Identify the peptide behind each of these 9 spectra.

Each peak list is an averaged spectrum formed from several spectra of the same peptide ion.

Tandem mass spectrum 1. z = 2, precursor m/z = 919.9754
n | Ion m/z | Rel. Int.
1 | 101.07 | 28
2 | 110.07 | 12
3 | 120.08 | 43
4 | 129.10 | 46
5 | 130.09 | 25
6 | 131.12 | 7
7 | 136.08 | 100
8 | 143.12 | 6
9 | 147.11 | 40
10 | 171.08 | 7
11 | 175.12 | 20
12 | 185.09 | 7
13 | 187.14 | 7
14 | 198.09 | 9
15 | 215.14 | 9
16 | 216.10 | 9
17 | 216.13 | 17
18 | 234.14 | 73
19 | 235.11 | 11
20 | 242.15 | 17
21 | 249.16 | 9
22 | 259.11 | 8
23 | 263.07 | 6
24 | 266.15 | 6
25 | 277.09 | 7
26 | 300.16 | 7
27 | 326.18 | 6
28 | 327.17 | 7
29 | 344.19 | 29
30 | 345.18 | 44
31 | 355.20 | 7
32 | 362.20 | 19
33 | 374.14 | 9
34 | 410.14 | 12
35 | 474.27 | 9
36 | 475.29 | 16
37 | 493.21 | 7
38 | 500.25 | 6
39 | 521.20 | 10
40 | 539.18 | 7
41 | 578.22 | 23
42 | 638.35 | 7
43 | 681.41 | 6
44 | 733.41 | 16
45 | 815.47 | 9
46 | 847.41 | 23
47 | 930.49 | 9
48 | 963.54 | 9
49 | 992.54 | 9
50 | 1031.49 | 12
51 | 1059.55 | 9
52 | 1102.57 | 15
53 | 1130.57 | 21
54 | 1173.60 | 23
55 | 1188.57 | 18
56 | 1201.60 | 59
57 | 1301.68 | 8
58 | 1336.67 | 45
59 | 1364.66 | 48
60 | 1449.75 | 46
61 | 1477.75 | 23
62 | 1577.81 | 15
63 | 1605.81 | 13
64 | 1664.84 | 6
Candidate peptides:
- Q[Gln->pyro-Glu]FDFGLRPSVAYLQSK - 0.99
Protein: Putative outer membrane porin protein NmpC (nmpC, P21420)
Ion assignments:
mz,ion
147.11,y(1)
234.14,y(2)
362.20,y(3)
475.29,y(4)
638.35,y(5)
992.54,y(9)
733.41,y(13)++
259.11,b(2)
374.14,b(3)
521.20,b(4)
578.22,b(5)
847.41,b(7)
1031.49,b(9)
1130.57,b(10)
1201.60,b(11)
1364.66,b(12)
1477.75,b(13)
1605.81,b(14)
129.10,y(1)-H2O
130.09,y(1)-NH3
216.13,y(2)-H2O
344.19,y(3)-H2O
345.18,y(3)-NH3
493.21,a(4)
1102.57,a(10)
1173.60,a(11)
1336.67,a(12)
1449.75,a(13)
1577.81,a(14)
185.09,int PS
198.09,int QS-H2O
216.10,int QS
235.11,int AY
242.15,int LQ
355.20,int PSVA
101.07,imm. Q
120.08,imm. F
136.08,imm. Y

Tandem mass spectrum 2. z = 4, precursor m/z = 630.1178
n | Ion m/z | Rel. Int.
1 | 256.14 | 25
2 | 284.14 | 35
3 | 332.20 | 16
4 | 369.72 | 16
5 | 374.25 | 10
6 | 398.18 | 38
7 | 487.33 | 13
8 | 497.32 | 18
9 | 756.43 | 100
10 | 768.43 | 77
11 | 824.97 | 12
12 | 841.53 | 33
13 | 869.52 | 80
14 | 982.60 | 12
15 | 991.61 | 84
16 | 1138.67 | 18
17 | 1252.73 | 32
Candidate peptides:
- RALGVTTGILPWNFPFFLIARK - 0.90
Protein: Lactaldehyde dehydrogenase (aldA, P25553)
Ion assignments:
mz,ion
374.25,y(3)
487.33,y(4)
991.61,y(8)
1138.67,y(9)
1252.73,y(10)
768.43,y(12)++
824.97,y(13)++
497.32,b(5)
756.43,b(8)
869.52,b(9)
982.60,b(10)
369.72,b(8)-H2O++
841.53,a(9)
256.14,int PW-CO
284.14,int PW
398.18,int PWN

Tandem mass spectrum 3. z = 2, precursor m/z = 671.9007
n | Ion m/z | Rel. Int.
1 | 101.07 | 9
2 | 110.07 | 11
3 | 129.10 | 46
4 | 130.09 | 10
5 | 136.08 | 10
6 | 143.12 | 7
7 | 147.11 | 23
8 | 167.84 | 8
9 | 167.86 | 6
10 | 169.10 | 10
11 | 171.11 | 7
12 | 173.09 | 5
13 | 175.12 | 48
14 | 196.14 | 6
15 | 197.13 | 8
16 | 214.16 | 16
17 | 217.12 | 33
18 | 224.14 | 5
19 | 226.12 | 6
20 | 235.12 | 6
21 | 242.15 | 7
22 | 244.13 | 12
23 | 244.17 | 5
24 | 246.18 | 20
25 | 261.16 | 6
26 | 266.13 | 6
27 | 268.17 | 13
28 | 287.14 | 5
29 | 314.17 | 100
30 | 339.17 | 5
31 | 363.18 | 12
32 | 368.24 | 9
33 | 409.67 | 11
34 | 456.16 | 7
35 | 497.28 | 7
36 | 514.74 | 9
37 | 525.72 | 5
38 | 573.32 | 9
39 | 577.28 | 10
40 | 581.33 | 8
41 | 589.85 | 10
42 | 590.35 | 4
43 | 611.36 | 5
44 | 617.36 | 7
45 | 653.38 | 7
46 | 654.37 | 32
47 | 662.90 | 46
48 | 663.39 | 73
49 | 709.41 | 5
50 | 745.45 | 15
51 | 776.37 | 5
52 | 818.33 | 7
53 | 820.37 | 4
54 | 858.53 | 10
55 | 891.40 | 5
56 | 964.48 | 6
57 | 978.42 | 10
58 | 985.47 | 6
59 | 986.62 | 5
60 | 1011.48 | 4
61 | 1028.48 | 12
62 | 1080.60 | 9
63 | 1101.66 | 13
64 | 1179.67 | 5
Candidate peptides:
- QIDKIKLEEVK - 0.99
Protein: Probable ATP-binding protein YbiT (ybiT, P0A9U3)
Ion assignments:
mz,ion
147.11,y(1)
246.18,y(2)
617.36,y(5)
745.45,y(6)
858.53,y(7)
986.62,y(8)
1101.66,y(9)
242.15,b(2)
129.10,y(1)-H2O
130.09,y(1)-NH3
224.14,b(2)-H2O
339.17,b(3)-H2O
581.33,b(5)-NH3
1080.60,b(9)-NH3
1179.67,b(10)-NH3
101.07,a(1)
214.16,a(2)
662.90,p-H2O++
663.39,p-NH3++

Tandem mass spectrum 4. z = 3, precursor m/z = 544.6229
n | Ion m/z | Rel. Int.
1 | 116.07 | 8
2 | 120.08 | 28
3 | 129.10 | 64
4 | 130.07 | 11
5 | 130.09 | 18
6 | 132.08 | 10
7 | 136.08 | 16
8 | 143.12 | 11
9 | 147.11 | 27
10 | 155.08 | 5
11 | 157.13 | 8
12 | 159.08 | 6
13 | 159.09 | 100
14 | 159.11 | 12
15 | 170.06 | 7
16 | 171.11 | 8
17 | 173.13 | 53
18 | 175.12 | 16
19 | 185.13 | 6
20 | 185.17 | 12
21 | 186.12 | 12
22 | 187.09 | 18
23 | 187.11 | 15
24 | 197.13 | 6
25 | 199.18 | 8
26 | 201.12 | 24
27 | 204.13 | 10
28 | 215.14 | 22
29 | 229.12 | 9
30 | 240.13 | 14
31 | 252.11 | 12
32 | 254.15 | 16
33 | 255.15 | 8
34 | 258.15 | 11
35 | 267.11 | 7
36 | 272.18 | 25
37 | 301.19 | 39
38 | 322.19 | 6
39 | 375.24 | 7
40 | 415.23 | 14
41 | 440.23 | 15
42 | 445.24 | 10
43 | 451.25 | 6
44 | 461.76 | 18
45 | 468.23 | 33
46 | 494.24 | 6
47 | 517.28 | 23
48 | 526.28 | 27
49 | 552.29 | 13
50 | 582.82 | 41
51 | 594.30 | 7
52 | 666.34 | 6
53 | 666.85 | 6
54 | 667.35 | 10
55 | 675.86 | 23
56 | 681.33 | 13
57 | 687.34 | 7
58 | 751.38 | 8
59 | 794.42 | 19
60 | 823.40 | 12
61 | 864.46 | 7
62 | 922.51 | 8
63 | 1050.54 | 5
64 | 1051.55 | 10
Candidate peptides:
- Q[Gln->pyro-Glu]GIWIEKLEHNPGK - 0.99
Protein: Fumarate hydratase class I, aerobic (fumA, P0AC33)
Ion assignments:
mz,ion
147.11,y(1)
204.13,y(2)
301.19,y(3)
415.23,y(4)
552.29,y(5)
681.33,y(6)
794.42,y(7)
922.51,y(8)
461.76,y(8)++
1051.55,y(9)
526.28,y(9)++
582.82,y(10)++
675.86,y(11)++
468.23,b(4)
666.34,b(11)++
129.10,y(1)-H2O
130.09,y(1)-NH3
186.12,y(2)-H2O
187.11,y(2)-NH3
517.28,y(9)-H2O++
667.35,y(11)-NH3++
254.15,a(3)
440.23,a(4)
143.12,int GI-CO
155.08,int PG
171.11,int GI
240.13,int EK-H2O
252.11,int HN
258.15,int EK
267.11,int EH
494.24,int LEHN
159.09,imm. W
666.85,b(11)++ M+1

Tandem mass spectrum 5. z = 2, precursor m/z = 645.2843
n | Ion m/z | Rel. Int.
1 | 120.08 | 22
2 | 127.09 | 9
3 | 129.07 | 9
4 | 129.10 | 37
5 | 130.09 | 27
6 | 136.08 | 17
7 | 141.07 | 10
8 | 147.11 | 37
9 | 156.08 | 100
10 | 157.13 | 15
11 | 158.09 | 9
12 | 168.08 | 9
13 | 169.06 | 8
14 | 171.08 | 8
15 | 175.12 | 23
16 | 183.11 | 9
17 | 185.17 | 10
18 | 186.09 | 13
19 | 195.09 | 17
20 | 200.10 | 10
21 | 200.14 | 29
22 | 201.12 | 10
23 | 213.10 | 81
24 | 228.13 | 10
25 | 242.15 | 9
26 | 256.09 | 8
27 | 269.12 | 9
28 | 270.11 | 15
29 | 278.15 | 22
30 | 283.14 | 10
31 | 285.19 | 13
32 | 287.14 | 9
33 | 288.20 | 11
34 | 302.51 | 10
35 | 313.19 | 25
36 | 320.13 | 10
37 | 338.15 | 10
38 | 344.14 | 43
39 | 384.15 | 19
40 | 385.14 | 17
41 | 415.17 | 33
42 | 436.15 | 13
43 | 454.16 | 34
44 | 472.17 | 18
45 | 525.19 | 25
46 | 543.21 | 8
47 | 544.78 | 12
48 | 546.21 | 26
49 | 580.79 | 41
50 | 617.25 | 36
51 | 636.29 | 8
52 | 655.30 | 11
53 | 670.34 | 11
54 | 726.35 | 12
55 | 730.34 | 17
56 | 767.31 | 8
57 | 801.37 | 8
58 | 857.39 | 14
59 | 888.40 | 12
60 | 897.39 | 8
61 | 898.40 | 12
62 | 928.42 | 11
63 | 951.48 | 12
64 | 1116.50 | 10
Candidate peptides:
- QGTDSALAMAMGH - 0.99
Protein: Respiratory nitrate reductase 2 alpha chain (narZ, P19319)
Ion assignments:
mz,ion
156.08,y(1)
213.10,y(2)
344.14,y(3)
415.17,y(4)
546.21,y(5)
617.25,y(6)
730.34,y(7)
801.37,y(8)
888.40,y(9)
186.09,b(2)
287.14,b(3)
195.09,y(2)-H2O
168.08,b(2)-H2O
169.06,b(2)-NH3
269.12,b(3)-H2O
270.11,b(3)-NH3
384.15,b(4)-H2O
385.14,b(4)-NH3
472.17,b(5)-NH3
543.21,b(6)-NH3
655.30,b(7)-H2O
726.35,b(8)-H2O
857.39,b(9)-H2O
928.42,b(10)-H2O
1116.50,b(12)-H2O
158.09,a(2)
636.29,p-H2O++

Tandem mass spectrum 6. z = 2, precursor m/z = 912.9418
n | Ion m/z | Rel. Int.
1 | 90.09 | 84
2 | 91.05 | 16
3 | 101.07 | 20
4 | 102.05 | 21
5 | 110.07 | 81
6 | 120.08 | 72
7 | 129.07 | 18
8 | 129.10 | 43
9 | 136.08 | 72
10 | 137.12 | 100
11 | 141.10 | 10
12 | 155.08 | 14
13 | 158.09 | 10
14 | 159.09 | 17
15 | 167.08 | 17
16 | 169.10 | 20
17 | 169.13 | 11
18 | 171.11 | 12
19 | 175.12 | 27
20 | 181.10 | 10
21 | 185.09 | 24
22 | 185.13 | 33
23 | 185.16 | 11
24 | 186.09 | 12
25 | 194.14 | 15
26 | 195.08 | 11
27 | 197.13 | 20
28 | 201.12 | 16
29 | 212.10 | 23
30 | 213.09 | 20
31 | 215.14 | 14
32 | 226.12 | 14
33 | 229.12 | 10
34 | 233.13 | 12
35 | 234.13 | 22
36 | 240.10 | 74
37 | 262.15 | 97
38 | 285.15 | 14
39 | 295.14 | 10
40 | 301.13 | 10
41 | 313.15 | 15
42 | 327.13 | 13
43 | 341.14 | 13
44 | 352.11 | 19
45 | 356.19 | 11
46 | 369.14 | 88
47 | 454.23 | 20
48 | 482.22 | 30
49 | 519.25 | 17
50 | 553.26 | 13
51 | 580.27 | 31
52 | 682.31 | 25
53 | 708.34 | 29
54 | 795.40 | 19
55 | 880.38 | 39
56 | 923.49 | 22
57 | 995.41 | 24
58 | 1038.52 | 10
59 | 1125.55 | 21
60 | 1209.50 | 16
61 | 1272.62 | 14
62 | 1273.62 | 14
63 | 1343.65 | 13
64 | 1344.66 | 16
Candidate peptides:
- Q[Gln->pyro-Glu]QEIAFSDKLYAADSR - 0.99
Protein: Lysine/arginine/ornithine-binding periplasmic protein (argT, P09551)
Ion assignments:
mz,ion
175.12,y(1)
262.15,y(2)
519.25,y(5)
682.31,y(6)
795.40,y(7)
923.49,y(8)
1038.52,y(9)
1125.55,y(10)
1272.62,y(11)
1343.65,y(12)
240.10,b(2)
369.14,b(3)
482.22,b(4)
553.26,b(5)
158.09,y(1)-NH3
352.11,b(3)-NH3
212.10,a(2)
341.14,a(3)
454.23,a(4)
185.13,int IA
101.07,imm. Q
102.05,imm. E
120.08,imm. F
136.08,imm. Y
1273.62,y(11) M+1
1344.66,y(12) M+1

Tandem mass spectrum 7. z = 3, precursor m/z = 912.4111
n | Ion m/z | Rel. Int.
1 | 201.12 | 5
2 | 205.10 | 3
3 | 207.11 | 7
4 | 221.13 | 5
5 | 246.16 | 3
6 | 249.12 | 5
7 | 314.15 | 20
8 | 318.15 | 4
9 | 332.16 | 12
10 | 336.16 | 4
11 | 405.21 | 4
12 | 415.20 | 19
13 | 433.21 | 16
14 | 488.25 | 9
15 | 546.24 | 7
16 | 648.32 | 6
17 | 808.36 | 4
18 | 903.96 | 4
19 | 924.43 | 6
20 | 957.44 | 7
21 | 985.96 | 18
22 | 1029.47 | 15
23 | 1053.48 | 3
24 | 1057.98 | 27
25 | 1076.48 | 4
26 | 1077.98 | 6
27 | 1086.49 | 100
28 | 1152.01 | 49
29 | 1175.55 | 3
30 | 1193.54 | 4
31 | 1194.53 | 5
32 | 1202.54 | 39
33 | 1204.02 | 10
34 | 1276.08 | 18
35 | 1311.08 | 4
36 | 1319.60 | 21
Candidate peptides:
- PSFTMGGSGGGIAYNREEFEEIC[Carbamidomethyl]AR - 0.99
Protein: Carbamoyl phosphate synthase large chain (carB, P00968)
Ion assignments:
mz,ion
246.16,y(2)
648.32,y(5)
924.43,y(7)
1053.48,y(8)
808.36,y(12)++
957.44,y(16)++
985.96,y(17)++
1029.47,y(18)++
1057.98,y(19)++
1086.49,y(20)++
1152.01,y(21)++
1202.54,y(22)++
1276.08,y(23)++
1319.60,y(24)++
332.16,b(3)
433.21,b(4)
1077.98,y(20)-NH3++
1193.54,y(22)-H2O++
1311.08,y(24)-NH3++
314.15,b(3)-H2O
415.20,b(4)-H2O
546.24,b(5)-H2O
405.21,a(4)
221.13,int FT-CO
249.12,int FT
318.15,int SFT-H2O
336.16,int SFT

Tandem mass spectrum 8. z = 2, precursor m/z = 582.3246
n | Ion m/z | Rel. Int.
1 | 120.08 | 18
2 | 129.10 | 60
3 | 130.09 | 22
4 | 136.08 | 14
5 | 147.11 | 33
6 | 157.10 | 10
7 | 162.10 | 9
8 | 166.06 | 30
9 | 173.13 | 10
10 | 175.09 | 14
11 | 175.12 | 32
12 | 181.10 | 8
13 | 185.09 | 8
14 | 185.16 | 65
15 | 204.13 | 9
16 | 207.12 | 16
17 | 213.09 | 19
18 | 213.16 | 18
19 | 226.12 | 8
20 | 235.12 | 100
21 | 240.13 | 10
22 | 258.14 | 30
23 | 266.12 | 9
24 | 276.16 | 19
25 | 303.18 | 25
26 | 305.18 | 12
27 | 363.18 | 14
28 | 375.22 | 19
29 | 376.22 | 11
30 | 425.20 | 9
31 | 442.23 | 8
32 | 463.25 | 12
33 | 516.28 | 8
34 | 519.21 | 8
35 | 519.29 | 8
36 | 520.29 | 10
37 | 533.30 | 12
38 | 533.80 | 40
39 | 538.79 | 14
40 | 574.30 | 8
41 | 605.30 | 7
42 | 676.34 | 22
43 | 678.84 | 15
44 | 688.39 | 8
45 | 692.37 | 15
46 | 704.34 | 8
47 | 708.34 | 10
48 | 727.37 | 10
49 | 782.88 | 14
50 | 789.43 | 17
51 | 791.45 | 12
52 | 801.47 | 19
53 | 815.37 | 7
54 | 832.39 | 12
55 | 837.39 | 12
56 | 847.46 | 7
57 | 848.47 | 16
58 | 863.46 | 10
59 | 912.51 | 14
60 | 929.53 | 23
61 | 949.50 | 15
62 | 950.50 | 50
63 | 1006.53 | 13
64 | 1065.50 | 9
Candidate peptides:
- PHQLEAIVEK - 0.99
Protein: Exodeoxyribonuclease III (xthA, P09030)
Ion assignments:
mz,ion
147.11,y(1)
276.16,y(2)
375.22,y(3)
688.39,y(6)
801.47,y(7)
929.53,y(8)
533.80,y(9)++
235.12,b(2)
363.18,b(3)
605.30,b(5)
676.34,b(6)
789.43,b(7)
129.10,y(1)-H2O
130.09,y(1)-NH3
258.14,y(2)-H2O
912.51,y(8)-NH3
207.12,a(2)
442.23,int QLEA

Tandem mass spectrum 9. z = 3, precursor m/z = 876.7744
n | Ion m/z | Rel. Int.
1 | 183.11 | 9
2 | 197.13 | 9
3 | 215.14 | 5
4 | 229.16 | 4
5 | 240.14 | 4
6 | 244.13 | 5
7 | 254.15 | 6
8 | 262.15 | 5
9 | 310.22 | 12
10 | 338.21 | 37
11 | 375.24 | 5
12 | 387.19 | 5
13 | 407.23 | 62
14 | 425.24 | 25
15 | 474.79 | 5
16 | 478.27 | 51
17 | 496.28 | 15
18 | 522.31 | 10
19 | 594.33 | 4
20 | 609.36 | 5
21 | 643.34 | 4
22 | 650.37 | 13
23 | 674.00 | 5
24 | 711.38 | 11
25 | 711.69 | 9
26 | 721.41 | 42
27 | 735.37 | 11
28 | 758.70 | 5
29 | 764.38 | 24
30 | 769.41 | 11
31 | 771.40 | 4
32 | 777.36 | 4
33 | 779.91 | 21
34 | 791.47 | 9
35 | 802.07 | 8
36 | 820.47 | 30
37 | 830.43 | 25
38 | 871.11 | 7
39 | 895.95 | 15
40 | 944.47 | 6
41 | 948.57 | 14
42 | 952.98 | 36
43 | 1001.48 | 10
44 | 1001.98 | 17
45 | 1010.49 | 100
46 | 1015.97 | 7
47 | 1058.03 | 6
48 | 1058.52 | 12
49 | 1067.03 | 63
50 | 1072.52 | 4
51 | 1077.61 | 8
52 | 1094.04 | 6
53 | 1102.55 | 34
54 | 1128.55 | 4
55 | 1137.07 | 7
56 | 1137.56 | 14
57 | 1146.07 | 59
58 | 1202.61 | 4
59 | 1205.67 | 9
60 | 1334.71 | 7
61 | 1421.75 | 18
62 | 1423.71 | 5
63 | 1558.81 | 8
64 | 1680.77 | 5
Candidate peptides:
- Q[Gln->pyro-Glu]IISAIDNMTHSEQEKVAQFLSR - 0.99
Ion assignments:
mz,ion
262.15,y(2)
375.24,y(3)
522.31,y(4)
650.37,y(5)
721.41,y(6)
820.47,y(7)
948.57,y(8)
474.79,y(8)++
1077.61,y(9)
1205.67,y(10)
1334.71,y(11)
1421.75,y(12)
711.38,y(12)++
1558.81,y(13)
779.91,y(13)++
830.43,y(14)++
895.95,y(15)++
952.98,y(16)++
1010.49,y(17)++
1067.03,y(18)++
1102.55,y(19)++
1146.07,y(20)++
764.38,y(20)+++
1202.61,y(21)++
802.07,y(21)+++
338.21,b(3)
425.24,b(4)
496.28,b(5)
609.36,b(6)
1680.77,b(15)
594.33,y(10)-H2O++
771.40,y(13)-NH3++
944.47,y(16)-NH3++
1001.48,y(17)-H2O++
1001.98,y(17)-NH3++
1058.03,y(18)-H2O++
1058.52,y(18)-NH3++
1094.04,y(19)-NH3++
1137.07,y(20)-H2O++
1137.56,y(20)-NH3++
407.23,b(4)-H2O
478.27,b(5)-H2O
197.13,a(2)
310.22,a(3)
871.11,p-NH3+++
387.19,int SAID

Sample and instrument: Species sampled: Escherichia coli. Peptides were fragmented with HCD.